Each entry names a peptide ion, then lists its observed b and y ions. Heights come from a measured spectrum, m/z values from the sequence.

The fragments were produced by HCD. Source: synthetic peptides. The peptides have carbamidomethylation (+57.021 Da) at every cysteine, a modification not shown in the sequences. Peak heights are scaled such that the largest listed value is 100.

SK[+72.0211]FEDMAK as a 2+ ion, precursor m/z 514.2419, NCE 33
(147.113, 55) y1
(218.150, 58) y2
(288.155, 99) b2
(349.190, 47) y3
(435.224, 12) b3
(464.217, 33) y4
(470.726, 3) y7^2
(593.260, 34) y5
(679.293, 3) b5
(740.328, 100) y6

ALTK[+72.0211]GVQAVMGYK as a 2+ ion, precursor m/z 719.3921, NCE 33
(147.113, 100) y1
(185.128, 44) b2
(286.176, 13) b3
(310.176, 14) y2
(367.198, 21) y3
(498.238, 25) y4
(668.344, 14) y6
(796.402, 13) y7
(895.471, 26) y8
(952.492, 47) y9
(1152.608, 16) y10

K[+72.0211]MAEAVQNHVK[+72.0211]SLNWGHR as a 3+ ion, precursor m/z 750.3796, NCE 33
(175.119, 70) y1
(312.178, 36) y2
(332.164, 46) b2
(369.199, 16) y3
(403.201, 48) b3
(555.279, 15) y4
(653.344, 10) y10^2
(669.322, 17) y5
(702.349, 10) b6
(710.366, 8) y11^2
(774.395, 18) y12^2
(782.406, 9) y6
(823.929, 21) y13^2
(859.448, 32) y14^2
(869.438, 52) y7
(923.969, 27) y15^2
(959.488, 100) y16^2
(1025.008, 28) y17^2
(1069.554, 82) y8
(1168.622, 41) y9
(1305.681, 26) y10
(1419.724, 29) y11
(1547.783, 16) y12

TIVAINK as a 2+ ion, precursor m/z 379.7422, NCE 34
(147.113, 28) y1
(215.139, 46) b2
(261.156, 100) y2
(314.207, 4) b3
(374.240, 30) y3
(445.277, 35) y4
(544.345, 49) y5
(657.429, 2) y6

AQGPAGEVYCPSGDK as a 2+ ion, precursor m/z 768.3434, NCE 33
(147.113, 20) y1
(200.103, 34) b2
(257.124, 17) b3
(319.161, 11) y3
(406.193, 6) y4
(503.246, 100) y5
(640.285, 26) y12^2
(663.277, 51) y6
(668.796, 12) y13^2
(710.347, 5) b8
(826.340, 66) y7
(925.408, 49) y8
(1054.451, 18) y9
(1111.472, 82) y10
(1182.510, 41) y11
(1279.562, 26) y12
(1336.584, 58) y13

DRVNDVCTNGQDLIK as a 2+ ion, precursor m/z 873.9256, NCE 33
(147.113, 46) y1
(260.197, 39) y2
(272.135, 9) b2
(371.204, 8) b3
(373.281, 23) y3
(485.247, 11) b4
(488.308, 11) y4
(566.246, 12) b10^2
(600.274, 54) b5
(630.275, 6) b11^2
(673.388, 9) y6
(687.789, 21) b12^2
(699.342, 52) b6
(744.331, 8) b13^2
(816.412, 27) y14^2
(859.373, 29) b7
(888.479, 11) y8
(960.420, 20) b8
(1048.509, 10) y9
(1074.463, 28) b9
(1131.485, 12) b10
(1147.578, 19) y10
(1259.543, 16) b11
(1374.570, 100) b12
(1487.654, 54) b13
(1600.738, 28) b14

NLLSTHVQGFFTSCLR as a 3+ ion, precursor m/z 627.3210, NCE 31
(175.119, 70) y1
(224.620, 3) y3^2
(228.134, 100) b2
(288.203, 12) y2
(341.218, 52) b3
(428.250, 31) b4
(448.234, 19) y3
(494.239, 1) y8^2
(535.266, 49) y4
(636.313, 65) y5
(666.357, 25) b6
(676.332, 30) y11^2
(765.425, 7) b7
(770.372, 25) y13^2
(783.382, 52) y6
(826.914, 69) y14^2
(883.456, 18) y15^2
(930.450, 17) y7
(987.472, 64) y8
(1115.530, 70) y9
(1214.599, 46) y10
(1351.658, 3) y11

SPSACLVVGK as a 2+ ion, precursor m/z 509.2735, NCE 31
(147.113, 38) y1
(185.092, 72) b2
(204.134, 62) y2
(272.124, 19) b3
(303.203, 36) y3
(373.715, 2) y7^2
(402.271, 18) y4
(465.758, 100) y9^2
(503.192, 1) b5
(515.355, 12) y5
(616.276, 4) b6
(675.386, 30) y6
(746.423, 52) y7
(814.413, 7) b8
(833.455, 84) y8

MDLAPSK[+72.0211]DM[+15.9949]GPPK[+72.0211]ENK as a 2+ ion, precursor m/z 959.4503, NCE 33
(147.113, 63) y1
(247.075, 100) b2
(261.156, 23) y2
(360.159, 99) b3
(390.198, 14) y3
(431.196, 14) b4
(590.314, 13) y4
(652.314, 14) y10^2
(687.367, 20) y5
(744.356, 66) y12^2
(784.420, 52) y6
(841.441, 50) y7
(988.477, 24) y8
(1103.504, 24) y9
(1390.652, 13) y11
(1487.705, 66) y12

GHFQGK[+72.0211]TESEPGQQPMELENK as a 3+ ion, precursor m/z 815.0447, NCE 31
(147.113, 21) y1
(195.088, 20) b2
(261.156, 28) y2
(342.156, 15) b3
(390.198, 10) y3
(414.704, 8) b7^2
(430.713, 11) y7^2
(470.215, 20) b4
(479.225, 2) b8^2
(503.282, 24) y4
(522.741, 4) b9^2
(527.236, 5) b5
(587.262, 5) b10^2
(632.325, 8) y5
(635.808, 57) y11^2
(664.299, 2) b12^2
(700.330, 9) y12^2
(727.352, 36) b6
(763.365, 9) y6
(792.358, 1) b14^2
(828.400, 8) b7
(860.418, 100) y7
(957.442, 25) b8
(970.926, 1) b17^2
(988.477, 11) y8
(1027.468, 7) b18^2
(1044.474, 14) b9
(1116.535, 5) y9
(1173.517, 66) b10
(1270.610, 38) y11
(1327.591, 7) b12
(1399.652, 3) y12
(1486.684, 2) y13
(1716.775, 1) y15

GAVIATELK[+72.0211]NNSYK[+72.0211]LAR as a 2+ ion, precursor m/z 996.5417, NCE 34
(129.066, 10) b2
(175.119, 89) y1
(228.134, 100) b3
(246.156, 34) y2
(341.218, 33) b4
(359.240, 19) y3
(559.356, 17) y4
(1037.537, 49) y8
(1237.654, 32) y9
(1350.738, 27) y10